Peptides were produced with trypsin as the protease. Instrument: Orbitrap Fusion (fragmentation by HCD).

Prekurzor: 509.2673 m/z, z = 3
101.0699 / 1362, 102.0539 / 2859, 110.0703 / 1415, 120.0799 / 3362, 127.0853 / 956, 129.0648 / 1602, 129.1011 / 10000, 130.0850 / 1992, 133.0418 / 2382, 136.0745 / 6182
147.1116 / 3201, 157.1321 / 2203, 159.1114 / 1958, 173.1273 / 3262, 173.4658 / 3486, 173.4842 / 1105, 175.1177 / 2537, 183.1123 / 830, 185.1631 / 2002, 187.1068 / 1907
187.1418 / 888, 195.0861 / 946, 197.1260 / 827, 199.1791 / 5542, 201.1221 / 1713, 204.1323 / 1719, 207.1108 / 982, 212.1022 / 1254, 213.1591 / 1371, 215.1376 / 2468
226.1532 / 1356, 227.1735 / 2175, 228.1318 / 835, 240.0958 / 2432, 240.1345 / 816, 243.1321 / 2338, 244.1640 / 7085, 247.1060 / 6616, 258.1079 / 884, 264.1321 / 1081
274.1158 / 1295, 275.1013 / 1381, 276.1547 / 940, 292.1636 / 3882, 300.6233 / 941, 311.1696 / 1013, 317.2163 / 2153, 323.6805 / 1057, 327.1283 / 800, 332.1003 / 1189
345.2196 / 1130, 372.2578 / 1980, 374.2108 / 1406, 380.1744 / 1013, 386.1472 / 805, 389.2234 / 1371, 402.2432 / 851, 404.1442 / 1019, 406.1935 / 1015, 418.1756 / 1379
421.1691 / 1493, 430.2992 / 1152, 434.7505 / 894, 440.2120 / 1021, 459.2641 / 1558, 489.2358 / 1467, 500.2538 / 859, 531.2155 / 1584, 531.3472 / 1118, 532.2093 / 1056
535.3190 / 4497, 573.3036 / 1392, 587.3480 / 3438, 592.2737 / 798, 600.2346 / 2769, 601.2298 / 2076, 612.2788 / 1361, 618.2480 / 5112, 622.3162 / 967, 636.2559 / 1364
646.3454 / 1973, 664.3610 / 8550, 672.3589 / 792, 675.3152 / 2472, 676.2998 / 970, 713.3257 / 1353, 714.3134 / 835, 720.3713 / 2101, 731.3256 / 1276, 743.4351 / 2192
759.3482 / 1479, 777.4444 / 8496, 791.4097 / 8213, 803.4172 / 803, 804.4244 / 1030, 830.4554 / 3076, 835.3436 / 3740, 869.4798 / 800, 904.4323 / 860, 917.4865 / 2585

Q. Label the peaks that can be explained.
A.
ion	m/z
y1	147.11
y2	244.16
y3	372.26
y4	535.32
y5	664.36
y6	777.44
y6++	389.22
b3	421.17
b5	636.26
y1-H2O	129.10
y1-NH3	130.09
y2-H2O	226.15
y5-H2O	646.35
y5-H2O++	323.68
b2-H2O	274.12
b2-NH3	275.10
b3-NH3	404.14
b4-H2O	531.22
b5-H2O	618.25
b6-H2O	731.33
a1	101.07
a2	264.13
internal IEY	406.19
Imm-E	102.05
Imm-Y	136.07

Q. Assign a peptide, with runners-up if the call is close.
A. {"QYEQSIIEYKPK": "99%"}
Apparently also in the isolation window: C[+57.0215]NGVLEGIR, 2+, precursor 509.26. Ions: y1 175.12, b3 332.10, y3 345.22, y5 587.35, y7 743.44